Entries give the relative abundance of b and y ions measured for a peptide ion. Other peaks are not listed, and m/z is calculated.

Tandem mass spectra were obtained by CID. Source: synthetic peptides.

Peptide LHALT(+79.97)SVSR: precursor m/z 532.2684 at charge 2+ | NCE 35
175.119; 4.0 y1 | 251.150; 93.0 b2 | 262.151; 17.0 y2 | 322.187; 33.0 b3 | 361.219; 5.0 y3 | 407.197; 4.0 y7 2+ | 435.271; 15.0 b4 | 448.251; 35.0 y4 |
475.726; 52.0 y8 2+ | 616.285; 2.0 b5 | 629.265; 11.0 y5 | 703.317; 2.0 b6 | 742.349; 16.0 y6 | 802.386; 6.0 b7 | 813.387; 100.0 y7 | 889.418; 2.0 b8

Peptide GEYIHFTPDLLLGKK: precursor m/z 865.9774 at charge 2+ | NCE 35
332.229; 8.0 y3 | 350.135; 14.0 b3 | 442.284; 3.0 y8 2+ | 445.313; 6.0 y4 | 463.219; 4.0 b4 | 473.227; 2.0 b8 2+ | 558.397; 7.0 y5 | 566.342; 1.0 y10 2+ |
587.282; 2.0 b10 2+ | 600.278; 35.0 b5 | 634.872; 70.0 y11 2+ | 643.824; 4.0 b11 2+ | 671.481; 40.0 y6 | 691.414; 7.0 y12 2+ | 700.366; 2.0 b12 2+ | 728.877; 4.0 b13 2+ |
747.346; 59.0 b6 | 772.945; 30.0 y13 2+ | 786.508; 8.0 y7 | 792.925; 3.0 b14 2+ | 837.467; 3.0 y14 2+ | 848.394; 60.0 b7 | 883.561; 56.0 y8 | 984.609; 86.0 y9 |
1060.473; 25.0 b9 | 1131.677; 100.0 y10 | 1173.557; 8.0 b10 | 1268.736; 59.0 y11 | 1286.642; 14.0 b11 | 1381.820; 4.0 y12 | 1399.726; 17.0 b12 | 1456.747; 8.0 b13 |
1584.842; 8.0 b14

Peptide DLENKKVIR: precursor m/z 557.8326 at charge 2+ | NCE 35
175.119; 12.0 y1 | 229.118; 9.0 b2 | 288.203; 8.0 y2 | 322.234; 2.0 y5 2+ | 358.161; 5.0 b3 | 379.256; 25.0 y6 2+ | 387.271; 21.0 y3 | 443.777; 18.0 y7 2+ |
470.777; 2.0 b8 2+ | 472.204; 3.0 b4 | 500.319; 100.0 y8 2+ | 515.366; 43.0 y4 | 600.299; 2.0 b5 | 643.461; 13.0 y5 | 728.394; 3.0 b6 | 757.504; 24.0 y6 |
827.462; 4.0 b7 | 886.547; 11.0 y7 | 940.546; 7.0 b8

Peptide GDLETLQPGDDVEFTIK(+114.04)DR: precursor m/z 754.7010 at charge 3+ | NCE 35
286.140; 4.0 b3 | 290.146; 7.0 y2 | 323.188; 2.0 y4 2+ | 373.711; 4.0 y5 2+ | 415.182; 11.0 b4 | 447.246; 7.0 y6 2+ | 511.767; 5.0 y7 2+ | 516.230; 18.0 b5 |
532.284; 41.0 y3 | 561.301; 6.0 y8 2+ | 618.815; 12.0 y9 2+ | 629.314; 56.0 b6 | 645.368; 25.0 y4 | 676.328; 16.0 y10 2+ | 704.839; 21.0 y11 2+ | 746.416; 30.0 y5 |
757.373; 3.0 b7 | 817.394; 96.0 y13 2+ | 854.425; 28.0 b8 | 873.936; 69.0 y14 2+ | 893.484; 59.0 y6 | 911.447; 4.0 b9 | 924.460; 100.0 y15 2+ | 986.979; 8.0 b17 2+ |
988.982; 55.0 y16 2+ | 1022.527; 53.0 y7 | 1026.474; 4.0 b10 | 1044.492; 5.0 b18 2+ | 1045.524; 11.0 y17 2+ | 1121.595; 20.0 y8 | 1141.501; 1.0 b11 | 1236.622; 6.0 y9 |
1240.569; 2.0 b12 | 1351.649; 3.0 y10 | 1369.612; 2.0 b13 | 1505.723; 5.0 y12 | 1516.680; 1.0 b14

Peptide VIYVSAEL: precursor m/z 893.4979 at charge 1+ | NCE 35
376.223; 6.0 b3 | 419.214; 1.0 y4 | 475.292; 11.0 b4 | 518.282; 7.0 y5 | 562.324; 5.0 b5 | 633.361; 38.0 b6 | 681.345; 14.0 y6 | 762.403; 100.0 b7

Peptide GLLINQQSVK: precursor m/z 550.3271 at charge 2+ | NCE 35
171.113; 5.7 b2 | 246.181; 5.7 y2 | 284.197; 48.3 b3 | 333.213; 14.9 y3 | 352.190; 2.3 y6 2+ | 397.281; 26.4 b4 | 408.732; 11.5 y7 2+ | 461.272; 18.4 y4 |
465.274; 89.6 y8 2+ | 511.324; 10.3 b5 | 521.816; 19.5 y9 2+ | 589.330; 17.2 y5 | 639.382; 8.0 b6 | 703.373; 100.0 y6 | 767.441; 11.5 b7 | 816.457; 62.1 y7 |
854.473; 8.0 b8 | 929.541; 13.8 y8 | 953.541; 28.7 b9

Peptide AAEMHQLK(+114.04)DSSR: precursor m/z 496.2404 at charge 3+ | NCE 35
143.081; 2.0 b2 | 175.119; 2.0 y1 | 262.151; 1.0 y2 | 272.124; 4.0 b3 | 349.183; 10.0 y3 | 353.678; 15.0 y5 2+ | 391.187; 2.0 b7 2+ | 403.165; 1.0 b4 |
410.220; 9.0 y6 2+ | 464.210; 38.0 y4 | 474.249; 5.0 y7 2+ | 512.256; 20.0 b8 2+ | 540.224; 4.0 b5 | 542.778; 18.0 y8 2+ | 569.769; 8.0 b9 2+ | 608.299; 44.0 y9 2+ |
613.285; 2.0 b10 2+ | 656.801; 2.0 b11 2+ | 668.282; 4.0 b6 | 672.820; 100.0 y10 2+ | 706.348; 8.0 y5 | 708.338; 21.0 y11 2+ | 781.366; 10.0 b7 | 819.432; 2.0 y6 |
947.490; 2.0 y7

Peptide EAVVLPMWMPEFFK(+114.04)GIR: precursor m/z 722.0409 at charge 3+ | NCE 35
300.155; 2.0 b3 | 345.224; 1.0 y3 | 399.224; 1.0 b4 | 512.308; 5.0 b5 | 554.301; 5.0 y8 2+ | 619.821; 4.0 y9 2+ | 712.861; 2.0 y10 2+ | 778.381; 2.0 y11 2+ |
826.907; 100.0 y12 2+ | 883.449; 34.0 y13 2+ | 932.984; 13.0 y14 2+ | 982.518; 12.0 y15 2+ | 1107.595; 4.0 y8

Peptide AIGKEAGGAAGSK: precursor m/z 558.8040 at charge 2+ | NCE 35
185.128; 7.0 b2 | 242.150; 5.0 b3 | 274.145; 1.0 y7 2+ | 342.687; 4.0 b8 2+ | 374.185; 11.0 y9 2+ | 438.233; 4.0 y10 2+ | 466.743; 100.0 y11 2+ | 485.751; 4.0 b12 2+ |
618.321; 2.0 y8 | 747.363; 11.0 y9 | 875.458; 5.0 y10 | 932.480; 30.0 y11 | 970.495; 8.0 b12

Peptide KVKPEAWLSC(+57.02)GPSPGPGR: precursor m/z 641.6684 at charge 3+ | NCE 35
227.163; 6.0 b4 2+ | 228.171; 5.0 b2 | 242.137; 10.0 y5 2+ | 285.653; 1.0 y6 2+ | 327.203; 2.0 b6 2+ | 329.193; 10.0 y3 | 334.180; 19.0 y7 2+ | 356.266; 10.0 b3 |
362.690; 8.0 y8 2+ | 386.215; 14.0 y4 | 420.242; 7.0 b7 2+ | 442.706; 34.0 y9 2+ | 453.318; 2.0 b4 | 476.784; 13.0 b8 2+ | 483.267; 100.0 y5 | 486.222; 33.0 y10 2+ |
520.300; 23.0 b9 2+ | 542.764; 17.0 y11 2+ | 570.299; 18.0 y6 | 582.361; 9.0 b5 | 600.316; 33.0 b10 2+ | 628.826; 70.0 b11 2+ | 635.803; 5.0 y12 2+ | 653.398; 9.0 b6 |
667.352; 88.0 y7 | 671.322; 4.0 y13 2+ | 677.353; 9.0 b12 2+ | 720.869; 98.0 b13 2+ | 724.374; 98.0 y8 | 735.843; 1.0 y14 2+ | 769.395; 9.0 b14 2+ | 784.370; 44.0 y15 2+ |
797.906; 9.0 b15 2+ | 839.477; 22.0 b7 | 846.432; 2.0 b16 2+ | 848.417; 16.0 y16 2+ | 874.943; 9.0 b17 2+ | 884.404; 37.0 y9 | 897.951; 18.0 y17 2+ | 952.561; 26.0 b8 |
971.436; 60.0 y10 | 1039.594; 17.0 b9 | 1084.520; 10.0 y11 | 1199.624; 7.0 b10 | 1256.646; 10.0 b11 | 1440.730; 3.0 b13

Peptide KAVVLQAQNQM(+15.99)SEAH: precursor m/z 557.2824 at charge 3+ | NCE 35
200.139; 7.6 b2 | 227.114; 15.2 y2 | 256.184; 2.5 b5 2+ | 295.616; 2.5 y5 2+ | 299.208; 22.8 b3 | 320.213; 26.6 b6 2+ | 356.156; 45.6 y3 | 359.645; 12.7 y6 2+ |
398.276; 72.2 b4 | 416.666; 49.4 y7 2+ | 419.761; 30.4 b8 2+ | 443.188; 60.7 y4 | 476.782; 44.3 b9 2+ | 480.696; 32.9 y8 2+ | 511.360; 87.4 b5 | 516.214; 86.1 y9 2+ |
540.812; 68.4 b10 2+ | 580.243; 57.0 y10 2+ | 590.224; 69.6 y5 | 614.329; 30.4 b11 2+ | 636.786; 87.4 y11 2+ | 639.419; 100.0 b6 | 657.845; 11.4 b12 2+ | 686.320; 35.4 y12 2+ |
710.456; 44.3 b7 | 718.282; 46.8 y6 | 722.367; 15.2 b13 2+ | 735.854; 8.9 y13 2+ | 757.885; 10.1 b14 2+ | 771.372; 8.9 y14 2+ | 832.325; 87.4 y7 | 838.515; 35.4 b8 |
952.557; 11.4 b9 | 960.384; 12.7 y8 | 1031.421; 12.7 y9 | 1080.616; 1.3 b10